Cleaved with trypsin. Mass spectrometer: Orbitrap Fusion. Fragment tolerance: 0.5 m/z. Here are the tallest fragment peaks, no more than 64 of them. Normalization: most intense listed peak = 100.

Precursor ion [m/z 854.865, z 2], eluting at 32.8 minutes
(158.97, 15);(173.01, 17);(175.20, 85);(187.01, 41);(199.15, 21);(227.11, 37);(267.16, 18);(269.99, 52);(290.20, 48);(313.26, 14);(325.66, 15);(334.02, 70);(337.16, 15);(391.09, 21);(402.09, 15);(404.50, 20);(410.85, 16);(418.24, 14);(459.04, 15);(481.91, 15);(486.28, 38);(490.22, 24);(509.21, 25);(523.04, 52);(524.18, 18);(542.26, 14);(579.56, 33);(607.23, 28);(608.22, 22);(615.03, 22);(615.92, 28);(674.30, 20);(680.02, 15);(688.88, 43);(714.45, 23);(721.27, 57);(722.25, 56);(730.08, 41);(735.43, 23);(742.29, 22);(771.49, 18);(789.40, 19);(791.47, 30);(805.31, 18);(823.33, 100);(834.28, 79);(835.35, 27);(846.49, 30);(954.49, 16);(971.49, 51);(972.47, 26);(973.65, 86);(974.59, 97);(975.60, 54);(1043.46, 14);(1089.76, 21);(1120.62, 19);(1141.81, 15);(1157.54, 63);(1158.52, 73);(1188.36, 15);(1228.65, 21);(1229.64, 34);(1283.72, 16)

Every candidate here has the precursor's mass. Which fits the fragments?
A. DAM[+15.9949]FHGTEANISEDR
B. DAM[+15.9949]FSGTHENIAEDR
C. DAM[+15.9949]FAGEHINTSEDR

Chosen: C (DAM[+15.9949]FAGEHINTSEDR). Looking at matched b and y ions, we get 6 for A, 10 for B and 13 for C.

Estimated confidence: 99%
Fragment assignments: 175.20 y(1) +R; 290.20 y(2) +D; 607.23 y(5) +TSE; 721.27 y(6) +N; 834.28 y(7) +I; 971.49 y(8) +H; 486.28 y(8)(2+); 1157.54 y(10) +GE; 579.56 y(10)(2+); 1228.65 y(11) +A; 615.03 y(11)(2+); 187.01 b(2) +DA; 334.02 b(3) +M[+15.9949]; 402.09 y(3)-NH3; 954.49 y(8)-NH3; 158.97 a(2); 835.35 y(7) 13C; 972.47 y(8) 13C